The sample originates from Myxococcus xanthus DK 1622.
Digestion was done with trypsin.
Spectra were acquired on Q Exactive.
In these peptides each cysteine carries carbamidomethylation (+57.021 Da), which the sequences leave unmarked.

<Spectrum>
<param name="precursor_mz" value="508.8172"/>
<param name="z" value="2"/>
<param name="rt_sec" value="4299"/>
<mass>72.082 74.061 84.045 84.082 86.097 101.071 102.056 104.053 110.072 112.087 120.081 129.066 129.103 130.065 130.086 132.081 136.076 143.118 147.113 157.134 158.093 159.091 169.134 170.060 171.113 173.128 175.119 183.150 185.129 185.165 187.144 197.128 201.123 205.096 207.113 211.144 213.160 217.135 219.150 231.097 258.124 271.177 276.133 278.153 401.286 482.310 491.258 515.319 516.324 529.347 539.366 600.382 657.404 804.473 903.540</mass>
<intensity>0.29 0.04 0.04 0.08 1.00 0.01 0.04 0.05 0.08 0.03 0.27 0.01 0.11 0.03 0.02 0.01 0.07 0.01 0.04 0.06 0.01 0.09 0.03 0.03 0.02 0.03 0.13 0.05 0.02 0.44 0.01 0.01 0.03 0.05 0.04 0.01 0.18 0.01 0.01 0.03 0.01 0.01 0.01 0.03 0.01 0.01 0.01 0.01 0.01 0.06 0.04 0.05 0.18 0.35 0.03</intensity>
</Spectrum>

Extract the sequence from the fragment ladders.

Since the precursor at m/z 508.8172 has charge 2+, its neutral mass is 1015.620 Da.

y series, C-terminal residue first, counted from water plus a proton (19.018):
y1 175.119: +156.101 = R
y3 401.286: +226.167 = possibly L/I + L/I
y(n) 529.347: +128.061 = a gap that may be Q, or A + G (this step gives no order)
y(n) 600.382: +71.035 = A
y(n) 657.404: +57.022 = G
y(n) 804.473: +147.069 = F
y(n) 903.540: +99.067 = V
Between the last y ion and the whole peptide (MH+): 113.09 = L/I

So far the sequence reads LVFGA(128.061 Da)(226.167 Da)R, with masses in place of the unread parts. Any L could be I.

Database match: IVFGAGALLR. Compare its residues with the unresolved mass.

128.061 Da is GA, whose residues add up to 128.059.
226.167 Da is LL, whose residues add up to 226.168.
Whole peptide: calculated 1015.618 Da, measured 1015.620.

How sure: 0.99
Fragment matches:
* 175.12 = y1
* 401.29 = y3
* 529.35 = y5
* 600.38 = y6
* 657.40 = y7
* 804.47 = y8
* 903.54 = y9
* 213.16 = b2
* 158.09 = y1-NH3
* 271.18 = y2-NH3
* 185.17 = a2
* 101.07 = GA-CO internal
* 129.07 = GA internal
* 157.13 = AL-CO internal
* 185.13 = AL internal
* 205.10 = FG internal
* 276.13 = FGA internal
* 72.08 = imm V
* 86.10 = imm L/I
* 112.09 = imm R-NH3
* 120.08 = imm F